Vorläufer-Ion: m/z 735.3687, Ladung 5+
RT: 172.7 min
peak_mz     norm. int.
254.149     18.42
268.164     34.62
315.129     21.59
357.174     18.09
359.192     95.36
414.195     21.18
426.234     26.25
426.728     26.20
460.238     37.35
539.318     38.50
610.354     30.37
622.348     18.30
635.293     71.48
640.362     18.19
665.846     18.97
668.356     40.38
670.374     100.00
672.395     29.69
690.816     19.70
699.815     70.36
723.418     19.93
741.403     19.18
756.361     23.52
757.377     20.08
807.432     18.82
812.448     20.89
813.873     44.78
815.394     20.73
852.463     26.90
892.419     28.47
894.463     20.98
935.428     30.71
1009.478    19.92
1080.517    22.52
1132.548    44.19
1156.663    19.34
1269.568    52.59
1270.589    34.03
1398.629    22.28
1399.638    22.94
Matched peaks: 268.164 [int APV], 357.174 [int LEGG], 359.192 [y3], 426.234 [int PVASA], 460.238 [y4], 539.318 [b6], 610.354 [b7], 635.293 [y12++], 670.374 [y6], 690.816 [y13-H2O++], 699.815 [y13++], 756.361 [y14++], 807.432 [y7], 813.873 [y15++], 894.463 [y8], 935.428 [y18++], 1269.568 [y12], 1398.629 [y13], 1399.638 [y13 M+1]
Best match: IAPVASALETTFDVVAAFSGVDLEGGTC(cam)SHPLTPDK
How sure: 0.90
Modified residues: carbamidomethylation on C28 | Monoisotopic mass: 3671.8029 Da | Error: +1.1 ppm | Intensity explained: 60% | Source protein: Isoleucine--tRNA ligase, mitochondrial (Iars2, Q8BIJ6) | Residues: 337-372 | Order taken from the database: I1-S6, L8-F18, S19-V21, G25-C28, P31-L32, P34-K36

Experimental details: The sample was obtained from Mus musculus. Sample details: genotype: wild type. The protease here was trypsin. Mass spectrometer: Q Exactive Plus. Fragmentation method: HCD.